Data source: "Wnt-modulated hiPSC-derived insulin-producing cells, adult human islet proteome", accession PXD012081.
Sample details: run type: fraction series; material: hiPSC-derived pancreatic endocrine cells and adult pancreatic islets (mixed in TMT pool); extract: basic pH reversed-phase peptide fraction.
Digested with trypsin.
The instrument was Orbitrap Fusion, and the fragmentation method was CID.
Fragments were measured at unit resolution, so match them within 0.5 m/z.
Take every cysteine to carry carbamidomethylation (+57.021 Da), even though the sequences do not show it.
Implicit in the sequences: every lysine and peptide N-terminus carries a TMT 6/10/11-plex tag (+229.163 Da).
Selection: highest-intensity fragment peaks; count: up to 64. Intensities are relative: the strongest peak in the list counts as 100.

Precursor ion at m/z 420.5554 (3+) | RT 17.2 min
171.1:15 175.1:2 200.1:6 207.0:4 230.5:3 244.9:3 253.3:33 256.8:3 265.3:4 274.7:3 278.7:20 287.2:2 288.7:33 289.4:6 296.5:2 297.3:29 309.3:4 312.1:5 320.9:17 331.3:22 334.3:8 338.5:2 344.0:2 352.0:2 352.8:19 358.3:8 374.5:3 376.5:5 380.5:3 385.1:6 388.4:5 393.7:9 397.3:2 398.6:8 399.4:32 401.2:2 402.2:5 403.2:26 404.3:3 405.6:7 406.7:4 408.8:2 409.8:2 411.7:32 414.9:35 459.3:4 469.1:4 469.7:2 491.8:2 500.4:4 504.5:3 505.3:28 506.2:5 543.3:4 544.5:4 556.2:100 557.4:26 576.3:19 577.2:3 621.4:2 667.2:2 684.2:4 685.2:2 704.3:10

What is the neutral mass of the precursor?
Multiplying (m/z − 1.00728) by 3 gives a neutral mass of 1258.644 Da.

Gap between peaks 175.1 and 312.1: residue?
Taking the difference yields 137.0, in agreement with histidine (H), residue mass 137.1.

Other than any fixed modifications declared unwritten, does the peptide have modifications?
Yes, the following: oxidation on M2.

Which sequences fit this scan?
- QM(ox)AQPFHR, 0.99

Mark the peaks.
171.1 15 ?
175.1 2 y(1)
200.1 6 ?
207.0 4 ?
230.5 3 ?
244.9 3 ?
253.3 33 b(2)^2
256.8 3 ?
265.3 4 ?
274.7 3 ?
278.7 20 y(4)^2
287.2 2 ?
288.7 33 b(3)^2
289.4 6 ?
296.5 2 ?
297.3 29 ?
309.3 4 ?
312.1 5 y(2)
320.9 17 ?
331.3 22 ?
334.3 8 ?
338.5 2 ?
344.0 2 ?
352.0 2 ?
352.8 19 b(4)^2
358.3 8 b(1)
374.5 3 ?
376.5 5 ?
380.5 3 ?
385.1 6 ?
388.4 5 ?
393.7 9 ?
397.3 2 ?
398.6 8 ?
399.4 32 ?
401.2 2 ?
402.2 5 ?
403.2 26 ?
404.3 3 ?
405.6 7 ?
406.7 4 ?
408.8 2 ?
409.8 2 ?
411.7 32 ?
414.9 35 prec-H2O^3
459.3 4 y(3)
469.1 4 ?
469.7 2 ?
491.8 2 ?
500.4 4 ?
504.5 3 ?
505.3 28 b(2)
506.2 5 b(2) 13C
543.3 4 ?
544.5 4 ?
556.2 100 y(4)
557.4 26 y(4) 13C
576.3 19 b(3)
577.2 3 b(3) 13C
621.4 2 ?
667.2 2 ?
684.2 4 ?
685.2 2 ?
704.3 10 b(4)